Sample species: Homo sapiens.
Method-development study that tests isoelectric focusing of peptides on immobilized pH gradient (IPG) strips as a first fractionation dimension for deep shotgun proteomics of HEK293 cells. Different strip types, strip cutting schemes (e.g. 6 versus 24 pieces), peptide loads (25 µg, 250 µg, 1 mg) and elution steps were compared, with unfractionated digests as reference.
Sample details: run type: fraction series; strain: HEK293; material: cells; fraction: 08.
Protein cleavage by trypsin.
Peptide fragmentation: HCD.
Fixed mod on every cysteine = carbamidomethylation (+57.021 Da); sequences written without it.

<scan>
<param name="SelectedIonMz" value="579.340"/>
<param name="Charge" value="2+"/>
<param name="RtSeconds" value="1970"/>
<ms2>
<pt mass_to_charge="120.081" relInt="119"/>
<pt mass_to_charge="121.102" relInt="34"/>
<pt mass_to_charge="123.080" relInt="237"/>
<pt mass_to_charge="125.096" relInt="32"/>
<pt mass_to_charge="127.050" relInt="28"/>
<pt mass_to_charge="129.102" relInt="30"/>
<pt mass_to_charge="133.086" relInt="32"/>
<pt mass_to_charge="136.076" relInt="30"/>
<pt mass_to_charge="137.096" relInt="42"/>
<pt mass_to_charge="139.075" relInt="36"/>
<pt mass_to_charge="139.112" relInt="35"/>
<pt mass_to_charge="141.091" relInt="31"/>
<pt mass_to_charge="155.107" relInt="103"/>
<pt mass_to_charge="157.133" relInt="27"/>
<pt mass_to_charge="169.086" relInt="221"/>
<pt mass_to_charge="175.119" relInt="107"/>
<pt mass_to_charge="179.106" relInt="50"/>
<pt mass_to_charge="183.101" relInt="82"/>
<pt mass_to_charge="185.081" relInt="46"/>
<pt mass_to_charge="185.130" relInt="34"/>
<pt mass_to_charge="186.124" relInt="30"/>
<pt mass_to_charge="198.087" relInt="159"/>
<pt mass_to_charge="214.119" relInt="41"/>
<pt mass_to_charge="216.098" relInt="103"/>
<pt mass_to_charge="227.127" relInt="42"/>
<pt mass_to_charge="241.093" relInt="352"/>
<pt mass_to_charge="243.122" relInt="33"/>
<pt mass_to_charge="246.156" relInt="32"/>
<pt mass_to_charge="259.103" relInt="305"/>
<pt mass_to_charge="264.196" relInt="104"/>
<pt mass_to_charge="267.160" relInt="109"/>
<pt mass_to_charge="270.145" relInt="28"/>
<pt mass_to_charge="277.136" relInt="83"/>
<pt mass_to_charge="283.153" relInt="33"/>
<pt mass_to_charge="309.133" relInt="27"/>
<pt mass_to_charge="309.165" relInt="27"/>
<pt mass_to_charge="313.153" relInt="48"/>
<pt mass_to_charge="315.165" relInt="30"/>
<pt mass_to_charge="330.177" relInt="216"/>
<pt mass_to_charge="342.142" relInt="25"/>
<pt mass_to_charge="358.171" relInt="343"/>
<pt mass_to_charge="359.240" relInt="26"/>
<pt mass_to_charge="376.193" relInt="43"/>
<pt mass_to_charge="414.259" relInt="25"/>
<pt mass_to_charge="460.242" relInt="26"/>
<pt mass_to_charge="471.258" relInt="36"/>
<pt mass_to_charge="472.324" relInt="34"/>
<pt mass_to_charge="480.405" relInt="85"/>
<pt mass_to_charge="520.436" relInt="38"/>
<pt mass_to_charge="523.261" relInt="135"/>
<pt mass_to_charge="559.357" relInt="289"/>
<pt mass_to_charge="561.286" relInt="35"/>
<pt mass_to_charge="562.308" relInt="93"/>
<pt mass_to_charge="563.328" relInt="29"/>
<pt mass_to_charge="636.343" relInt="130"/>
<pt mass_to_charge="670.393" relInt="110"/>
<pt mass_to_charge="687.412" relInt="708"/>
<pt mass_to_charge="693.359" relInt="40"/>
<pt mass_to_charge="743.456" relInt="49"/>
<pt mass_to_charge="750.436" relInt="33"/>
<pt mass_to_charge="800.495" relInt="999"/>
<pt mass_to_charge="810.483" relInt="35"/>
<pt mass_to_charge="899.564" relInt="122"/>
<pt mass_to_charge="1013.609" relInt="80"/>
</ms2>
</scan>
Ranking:
1) [Carbamyl]-TNVIQSLLAR (90%)
Elemental formula: C49H88N16O16; Calculated mass: 1156.6564 Da; Bond coverage: 9 of 9; Protein: Phosphatidylinositol-3-phosphatase SAC1 (SACM1L, Q9NTJ5); Species: Homo sapiens; Precursor neutral mass: 1156.665 Da; Order taken from the database: none
Fragment matches:
157.133	internal-LA-28
175.119	y1
185.130	internal-LA
186.124	internal-NV-28
198.087	internal-QS-18
214.119	internal-NV
216.098	internal-QS
241.093	b2-18
246.156	y2
259.103	b2
330.177	a3
358.171	b3
359.240	y3
471.258	b4
472.324	y4
559.357	y5
670.393	y6-17
687.412	y6
800.495	y7
899.564	y8
1013.609	y9